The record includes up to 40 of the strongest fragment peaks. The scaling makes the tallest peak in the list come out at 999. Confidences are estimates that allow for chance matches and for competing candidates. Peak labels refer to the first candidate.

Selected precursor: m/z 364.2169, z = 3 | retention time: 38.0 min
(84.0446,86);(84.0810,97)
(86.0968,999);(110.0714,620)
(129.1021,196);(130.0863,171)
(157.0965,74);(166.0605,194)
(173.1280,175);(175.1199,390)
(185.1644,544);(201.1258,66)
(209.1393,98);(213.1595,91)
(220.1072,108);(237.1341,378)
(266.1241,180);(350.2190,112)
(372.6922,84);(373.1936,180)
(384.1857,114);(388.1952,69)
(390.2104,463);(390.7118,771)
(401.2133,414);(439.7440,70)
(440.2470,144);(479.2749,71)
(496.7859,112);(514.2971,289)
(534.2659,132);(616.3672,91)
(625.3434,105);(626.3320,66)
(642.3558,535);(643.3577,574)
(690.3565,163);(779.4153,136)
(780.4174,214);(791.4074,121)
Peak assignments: {"175.1199": "y1", "401.2133": "y3", "514.2971": "y4", "642.3558": "y5", "779.4153": "y6", "390.2104": "y6²⁺", "439.7440": "y7²⁺", "213.1595": "b2", "384.1857": "y3-NH3", "185.1644": "a2", "209.1393": "int. VH-CO", "237.1341": "int. VH", "266.1241": "int. HQ", "350.2190": "int. LVH", "84.0446": "E-H2O immonium", "86.0968": "L/I immonium", "110.0714": "H immonium"}
Possible peptides:
1. VLVHQLPER (0.99)
Modifications: none
Theoretical neutral mass: 1089.6295 Da
Precursor mass error: -0.6 ppm
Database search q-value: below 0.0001
From protein: Small ribosomal subunit protein uS4 (rpsD, A0A9R0NRC1)
Organism: Amycolatopsis mediterranei
Measured neutral mass: 1089.629 Da
Residues the ladder does not order: V1-L2, P7-E8

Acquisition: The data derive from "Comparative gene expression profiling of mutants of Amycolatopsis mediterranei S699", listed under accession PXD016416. The sample originates from Amycolatopsis mediterranei S699. Conditions of this sample: material: cells. Proteolytic enzyme: trypsin. The instrument used was Q Exactive.